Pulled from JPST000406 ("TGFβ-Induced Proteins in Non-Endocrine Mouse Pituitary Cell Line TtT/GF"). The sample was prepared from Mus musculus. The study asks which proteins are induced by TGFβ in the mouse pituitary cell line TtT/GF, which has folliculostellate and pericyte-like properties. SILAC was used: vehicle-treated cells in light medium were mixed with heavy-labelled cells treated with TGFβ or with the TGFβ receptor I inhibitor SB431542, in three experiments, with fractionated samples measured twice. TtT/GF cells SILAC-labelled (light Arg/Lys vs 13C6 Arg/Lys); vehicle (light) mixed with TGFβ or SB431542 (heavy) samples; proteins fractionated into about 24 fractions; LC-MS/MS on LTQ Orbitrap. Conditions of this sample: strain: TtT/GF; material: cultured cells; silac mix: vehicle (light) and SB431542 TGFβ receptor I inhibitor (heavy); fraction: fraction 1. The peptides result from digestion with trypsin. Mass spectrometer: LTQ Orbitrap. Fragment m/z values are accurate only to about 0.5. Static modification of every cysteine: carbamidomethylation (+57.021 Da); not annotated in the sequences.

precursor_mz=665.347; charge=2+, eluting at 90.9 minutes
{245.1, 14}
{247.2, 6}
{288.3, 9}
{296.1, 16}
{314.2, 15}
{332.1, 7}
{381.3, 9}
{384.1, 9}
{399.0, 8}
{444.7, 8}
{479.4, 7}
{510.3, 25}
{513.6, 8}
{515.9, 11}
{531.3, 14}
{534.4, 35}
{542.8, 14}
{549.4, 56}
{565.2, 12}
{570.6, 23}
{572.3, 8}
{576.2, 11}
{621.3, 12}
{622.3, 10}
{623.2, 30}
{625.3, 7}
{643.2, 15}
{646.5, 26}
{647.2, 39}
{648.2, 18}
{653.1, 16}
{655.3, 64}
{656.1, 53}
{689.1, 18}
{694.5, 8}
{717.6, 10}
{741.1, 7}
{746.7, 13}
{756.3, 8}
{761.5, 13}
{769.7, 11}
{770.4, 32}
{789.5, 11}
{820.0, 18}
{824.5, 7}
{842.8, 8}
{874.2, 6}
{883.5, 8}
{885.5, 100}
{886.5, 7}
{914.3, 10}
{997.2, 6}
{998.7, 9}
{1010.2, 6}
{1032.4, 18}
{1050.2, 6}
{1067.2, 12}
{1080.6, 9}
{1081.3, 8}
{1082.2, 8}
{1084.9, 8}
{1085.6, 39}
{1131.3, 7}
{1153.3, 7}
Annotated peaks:
* 245.1 = b2
* 314.2 = b3-H2O
* 332.1 = b3
* 510.3 = y4
* 534.4 = y9-H2O^2
* 623.2 = y5
* 770.4 = y6
* 885.5 = y7
* 886.5 = y7 isotope
* 998.7 = y8
* 1085.6 = y9
Rank 1: MLSLDFLDDVR[Label:13C(6)]
Confidence in the match: near certain
Calculated monoisotopic mass: 1328.6742 Da
Share of listed intensity explained: 30%
Backbone bonds with an ion: 6 of 10
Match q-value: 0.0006
Protein match: Signal peptidase complex catalytic subunit SEC11A (Sec11a, Q9R0P6)